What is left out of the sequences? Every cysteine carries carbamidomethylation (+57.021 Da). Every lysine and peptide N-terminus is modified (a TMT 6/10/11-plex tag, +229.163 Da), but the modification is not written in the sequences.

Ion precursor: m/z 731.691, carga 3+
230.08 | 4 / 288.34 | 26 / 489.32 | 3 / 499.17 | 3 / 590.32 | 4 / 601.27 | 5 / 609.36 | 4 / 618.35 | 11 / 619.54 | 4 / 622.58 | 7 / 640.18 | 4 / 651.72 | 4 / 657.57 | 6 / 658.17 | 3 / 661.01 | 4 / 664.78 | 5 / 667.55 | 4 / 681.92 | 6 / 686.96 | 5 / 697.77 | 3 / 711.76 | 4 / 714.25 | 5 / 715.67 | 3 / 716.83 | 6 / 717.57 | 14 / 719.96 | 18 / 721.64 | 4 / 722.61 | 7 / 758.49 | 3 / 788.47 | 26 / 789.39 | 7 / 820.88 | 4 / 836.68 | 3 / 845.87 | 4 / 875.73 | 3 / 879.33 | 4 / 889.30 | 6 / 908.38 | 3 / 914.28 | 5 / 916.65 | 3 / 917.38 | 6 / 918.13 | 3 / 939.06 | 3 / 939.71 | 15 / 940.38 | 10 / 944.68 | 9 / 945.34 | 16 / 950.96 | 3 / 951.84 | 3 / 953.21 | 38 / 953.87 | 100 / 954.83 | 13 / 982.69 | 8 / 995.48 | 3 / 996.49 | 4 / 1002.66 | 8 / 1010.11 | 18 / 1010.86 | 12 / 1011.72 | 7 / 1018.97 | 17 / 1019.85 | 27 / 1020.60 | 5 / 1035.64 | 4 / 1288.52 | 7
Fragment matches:
- y(2)+, 288.34
- y(11)++, 657.57
- y(13)++, 788.47
- b(2)+, 489.32
- b(3)+, 618.35
- b(4)+, 717.57
- b(14)++, 953.87
- b(15)++, 1010.11
- b(14)-H2O++, 944.68
Candidates, best first:
  MQEVYNFNAINNSEIR and a sodium ion in place of a proton (+21.982 Da), position not fixed by the fragments	0.35
  other	0.65

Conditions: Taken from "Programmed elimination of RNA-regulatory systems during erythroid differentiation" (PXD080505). Organisms in this study: Homo sapiens and Mus musculus. Sample details: material: sorted blood reticulocytes; method: TMT multiplexed, SPS-MS3 with FAIMS; fraction: BPRP fraction 06. Protease for the digest: trypsin. The fragmentation method was CID. Fragments were measured at unit resolution, so match them within 0.5 m/z.